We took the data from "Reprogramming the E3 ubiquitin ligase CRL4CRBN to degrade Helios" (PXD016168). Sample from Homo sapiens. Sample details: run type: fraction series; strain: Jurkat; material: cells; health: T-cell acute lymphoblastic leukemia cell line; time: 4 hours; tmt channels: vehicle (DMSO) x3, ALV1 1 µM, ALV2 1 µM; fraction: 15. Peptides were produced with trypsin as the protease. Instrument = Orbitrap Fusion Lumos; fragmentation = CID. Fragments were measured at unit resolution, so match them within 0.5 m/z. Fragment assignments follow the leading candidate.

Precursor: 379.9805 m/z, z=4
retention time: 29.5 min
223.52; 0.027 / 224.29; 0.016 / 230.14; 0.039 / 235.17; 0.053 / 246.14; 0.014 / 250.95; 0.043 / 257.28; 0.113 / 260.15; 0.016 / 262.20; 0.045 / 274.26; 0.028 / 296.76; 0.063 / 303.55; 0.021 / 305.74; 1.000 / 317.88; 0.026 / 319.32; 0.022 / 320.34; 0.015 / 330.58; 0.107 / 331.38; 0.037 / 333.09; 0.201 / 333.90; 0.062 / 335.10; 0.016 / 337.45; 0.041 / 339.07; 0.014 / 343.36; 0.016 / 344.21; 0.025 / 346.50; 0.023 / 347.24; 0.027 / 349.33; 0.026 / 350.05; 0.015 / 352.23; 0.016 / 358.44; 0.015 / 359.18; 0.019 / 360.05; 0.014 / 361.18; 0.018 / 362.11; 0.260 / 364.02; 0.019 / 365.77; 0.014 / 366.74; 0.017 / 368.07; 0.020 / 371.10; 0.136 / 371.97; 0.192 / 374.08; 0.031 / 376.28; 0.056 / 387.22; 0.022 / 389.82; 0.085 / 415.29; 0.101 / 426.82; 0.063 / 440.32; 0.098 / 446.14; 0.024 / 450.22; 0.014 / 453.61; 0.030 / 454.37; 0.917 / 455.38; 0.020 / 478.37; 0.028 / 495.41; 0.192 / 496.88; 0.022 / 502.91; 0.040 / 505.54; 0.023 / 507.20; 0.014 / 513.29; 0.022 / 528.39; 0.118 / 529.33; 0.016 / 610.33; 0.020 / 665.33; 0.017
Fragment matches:
m/z 376.28: y1
m/z 513.29: y2
m/z 257.28: y2^2
m/z 305.74: y3^2
m/z 426.82: y5^2
m/z 330.58: y6^3
m/z 344.21: b1
m/z 415.29: b2
m/z 528.39: b3
m/z 333.09: b4^2
m/z 389.82: b5^2
m/z 454.37: b6^2
m/z 502.91: b7^2
m/z 495.41: y6^2 or y2-H2O
m/z 529.33: b3 isotope
Matches: {"[TMT6plex]-NAIHLEPHK[TMT6plex]": "99%"}
Calculated monoisotopic mass: 1515.8927 Da; Mass error: +0.1 ppm; Intensity explained: 63%; Cleavages seen: 8 of 8; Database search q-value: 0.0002; From protein: Headcase protein homolog (HECA, Q9UBI9); Position in protein: 300-308; Species: Homo sapiens; Neutral mass: 1515.893 Da; Order not fixed by the main ion series: none